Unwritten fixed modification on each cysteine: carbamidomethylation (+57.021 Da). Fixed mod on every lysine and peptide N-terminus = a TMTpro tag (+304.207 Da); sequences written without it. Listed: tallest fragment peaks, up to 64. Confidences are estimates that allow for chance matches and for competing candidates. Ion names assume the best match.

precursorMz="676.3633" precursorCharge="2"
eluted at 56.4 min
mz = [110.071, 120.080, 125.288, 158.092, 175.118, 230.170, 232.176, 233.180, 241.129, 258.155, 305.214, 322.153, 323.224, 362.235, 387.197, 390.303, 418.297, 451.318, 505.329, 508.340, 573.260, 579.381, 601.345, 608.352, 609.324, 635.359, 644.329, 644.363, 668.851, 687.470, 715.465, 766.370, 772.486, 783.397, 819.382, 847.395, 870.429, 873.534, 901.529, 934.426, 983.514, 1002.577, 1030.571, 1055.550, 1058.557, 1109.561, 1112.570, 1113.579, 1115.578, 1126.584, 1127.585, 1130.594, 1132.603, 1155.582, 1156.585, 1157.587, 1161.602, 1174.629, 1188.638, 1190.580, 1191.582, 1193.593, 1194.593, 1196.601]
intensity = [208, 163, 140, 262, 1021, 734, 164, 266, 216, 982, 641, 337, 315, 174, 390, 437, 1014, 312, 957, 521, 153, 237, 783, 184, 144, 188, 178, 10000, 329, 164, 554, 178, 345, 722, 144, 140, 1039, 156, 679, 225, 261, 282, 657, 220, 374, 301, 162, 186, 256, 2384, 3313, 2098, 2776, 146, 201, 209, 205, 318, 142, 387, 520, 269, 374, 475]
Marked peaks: 175.118 y1 +R; 322.153 y2 +M[+15.9949]; 847.395 y7; 934.426 y8 +S; 418.297 b1 +L; 505.329 b2 +S; 715.465 b4 +PL; 772.486 b5 +G; 901.529 b6 +E; 1030.571 b7 +E; 158.092 y1-17; 258.155 y2-64; 387.197 y3-64; 573.260 y5-64; 783.397 y7-64; 870.429 y8-64; 390.303 a1; 687.470 a4; 873.534 a6; 1002.577 a7; 644.363 p-64(2+); 305.214 intact tag
Peptide: LSPLGEEM[+15.9949]R
Confidence in the match: 99%
Modifications: oxidation on M8
Monoisotopic mass: 1350.7138 Da
Error: -1.3 ppm
Explained intensity: 50%
Cleavages seen: 7 of 8
Species: Homo sapiens
Observed mass: 1350.712 Da

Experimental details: Sample from Homo sapiens. The digesting enzyme was trypsin. Instrument used: Orbitrap Exploris 480. Fragmentation used: HCD.